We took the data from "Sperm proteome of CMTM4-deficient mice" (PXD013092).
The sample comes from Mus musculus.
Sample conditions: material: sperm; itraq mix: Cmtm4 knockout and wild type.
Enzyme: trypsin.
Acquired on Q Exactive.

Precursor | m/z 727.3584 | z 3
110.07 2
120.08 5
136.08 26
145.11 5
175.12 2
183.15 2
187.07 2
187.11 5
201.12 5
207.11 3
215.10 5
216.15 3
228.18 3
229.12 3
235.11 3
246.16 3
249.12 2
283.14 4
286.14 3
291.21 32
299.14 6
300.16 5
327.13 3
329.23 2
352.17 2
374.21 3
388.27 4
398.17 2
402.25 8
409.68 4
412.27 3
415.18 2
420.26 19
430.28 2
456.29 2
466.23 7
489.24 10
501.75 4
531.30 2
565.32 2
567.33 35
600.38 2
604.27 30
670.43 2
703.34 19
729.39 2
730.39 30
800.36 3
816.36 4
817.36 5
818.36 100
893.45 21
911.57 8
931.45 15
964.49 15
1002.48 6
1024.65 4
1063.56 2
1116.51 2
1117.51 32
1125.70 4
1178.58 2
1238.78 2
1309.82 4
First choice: [iTRAQ4plex]-TQDDVDIADVAYYFEK[iTRAQ4plex]
Confidence in the match: confident
Formula: C93[13C]6H146N20[15N]2O33; Monoisotopic mass: 2179.0565 Da; Error: -1.4 ppm; Intensity explained: 84%; Observed mass: 2179.053 Da; Residues whose order the peaks leave open: none
Ion assignments:
imm(F): 120.08
imm(Y): 136.08
whole tag: 145.11
int. AD: 187.07
int. DV-CO: 187.11
int. DI-CO: 201.12
int. AY-CO: 207.11
int. DV: 215.10
int. DI: 229.12
int. AY: 235.11
b1: 246.16
int. ADV: 286.14
y1: 291.21
int. YY-CO: 299.14
int. DIA: 300.16
int. YY: 327.13
b2: 374.21
int. AYY: 398.17
y2-H2O: 402.25
int. DIAD: 415.18
y2: 420.26
b3: 489.24
y3: 567.33
b4: 604.27
b5: 703.34
y4: 730.39
b6-H2O: 800.36
b6: 818.36
y5: 893.45
b7: 931.45
y6: 964.49
b8: 1002.48
y7: 1063.56
b9: 1117.51
y8: 1178.58